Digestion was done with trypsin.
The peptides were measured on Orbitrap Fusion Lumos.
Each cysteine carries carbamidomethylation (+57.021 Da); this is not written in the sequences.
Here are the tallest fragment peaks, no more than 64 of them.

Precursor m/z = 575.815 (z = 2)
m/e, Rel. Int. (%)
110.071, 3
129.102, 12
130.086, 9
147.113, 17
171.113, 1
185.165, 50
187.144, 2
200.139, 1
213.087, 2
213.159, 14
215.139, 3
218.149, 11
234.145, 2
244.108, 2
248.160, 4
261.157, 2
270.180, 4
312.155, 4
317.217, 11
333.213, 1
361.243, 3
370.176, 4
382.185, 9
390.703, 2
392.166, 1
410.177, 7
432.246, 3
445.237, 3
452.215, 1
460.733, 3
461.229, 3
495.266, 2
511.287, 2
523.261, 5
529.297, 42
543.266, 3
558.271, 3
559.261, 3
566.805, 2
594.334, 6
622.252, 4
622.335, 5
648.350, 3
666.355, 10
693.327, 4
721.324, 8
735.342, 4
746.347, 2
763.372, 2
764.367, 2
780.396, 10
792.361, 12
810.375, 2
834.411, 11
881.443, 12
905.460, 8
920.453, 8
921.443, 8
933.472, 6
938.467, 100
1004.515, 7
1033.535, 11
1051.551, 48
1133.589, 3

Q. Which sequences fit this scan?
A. VLGTNHPDVAK [0.99]

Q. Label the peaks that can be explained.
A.
110.071 immonium H
129.102 y1-H2O+
130.086 y1-NH3+
147.113 y1+
171.113 internal LG
185.165 a2+
200.139 y2-H2O+
213.087 internal PD
213.159 b2+
218.149 y2+
270.180 b3+
312.155 internal PDV
317.217 y3+
390.703 y7++
410.177 internal GTNH
432.246 y4+
460.733 y9-H2O++
461.229 y9-NH3++
511.287 y5-H2O+
529.297 y5+
566.805 parent-H2O++
594.334 a6+
622.335 b6+
648.350 y6-H2O+
666.355 y6+
763.372 y7-NH3+
780.396 y7+
834.411 b8+
881.443 y8+
920.453 y9-H2O+
921.443 y9-NH3+
933.472 b9+
938.467 y9+
1004.515 b10+
1033.535 y10-H2O+
1051.551 y10+

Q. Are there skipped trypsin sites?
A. No, none.

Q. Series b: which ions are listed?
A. b2, b3, b6, b8, b9 and b10.

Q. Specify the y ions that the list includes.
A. y1, y2, y3, y4, y5, y6, y7, y8, y9 and y10.